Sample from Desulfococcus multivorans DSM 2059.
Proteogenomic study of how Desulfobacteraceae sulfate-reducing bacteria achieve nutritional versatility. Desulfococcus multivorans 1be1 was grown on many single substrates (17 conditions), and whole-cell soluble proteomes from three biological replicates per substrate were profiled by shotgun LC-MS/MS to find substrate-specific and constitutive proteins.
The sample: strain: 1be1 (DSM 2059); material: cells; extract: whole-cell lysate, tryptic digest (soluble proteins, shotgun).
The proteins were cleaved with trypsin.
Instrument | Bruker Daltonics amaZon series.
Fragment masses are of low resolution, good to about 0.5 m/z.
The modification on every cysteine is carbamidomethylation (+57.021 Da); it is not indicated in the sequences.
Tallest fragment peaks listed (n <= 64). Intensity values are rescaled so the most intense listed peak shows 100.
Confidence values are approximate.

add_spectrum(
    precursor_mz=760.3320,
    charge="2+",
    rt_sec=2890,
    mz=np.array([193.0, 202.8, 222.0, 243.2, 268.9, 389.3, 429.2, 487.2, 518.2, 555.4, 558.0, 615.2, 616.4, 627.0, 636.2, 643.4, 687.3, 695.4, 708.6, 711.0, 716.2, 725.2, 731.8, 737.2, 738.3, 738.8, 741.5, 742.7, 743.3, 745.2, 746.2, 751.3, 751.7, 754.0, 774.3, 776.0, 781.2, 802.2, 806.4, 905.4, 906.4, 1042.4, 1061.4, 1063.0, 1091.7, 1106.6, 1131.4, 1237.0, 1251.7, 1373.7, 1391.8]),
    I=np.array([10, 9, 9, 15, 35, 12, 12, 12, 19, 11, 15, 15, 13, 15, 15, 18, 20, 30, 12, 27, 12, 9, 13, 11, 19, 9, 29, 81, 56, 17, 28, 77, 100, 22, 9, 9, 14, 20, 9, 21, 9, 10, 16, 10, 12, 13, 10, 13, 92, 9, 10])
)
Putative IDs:
1) MHCSVMGQEALEK, probability 0.99
Chemical formula: C61H102N18O21S3 | Calculated mass: 1518.6629 Da | Taxon: Desulfococcus multivorans | Observed mass: 1518.649 Da | Residues whose order the peaks leave open: M1-H2, S4-V5, G7-A10, L11-E12
Fragment annotation: 389.3 = y3 | 774.3 = y7 | 905.4 = y8 | 1251.7 = y11 | 268.9 = b2 | 429.2 = b3 | 615.2 = b5 | 746.2 = b6 | 1131.4 = b10 | 687.3 = b12²⁺ | 1042.4 = b9-H2O | 751.7 = parent-H2O²⁺ | 906.4 = y8 M+1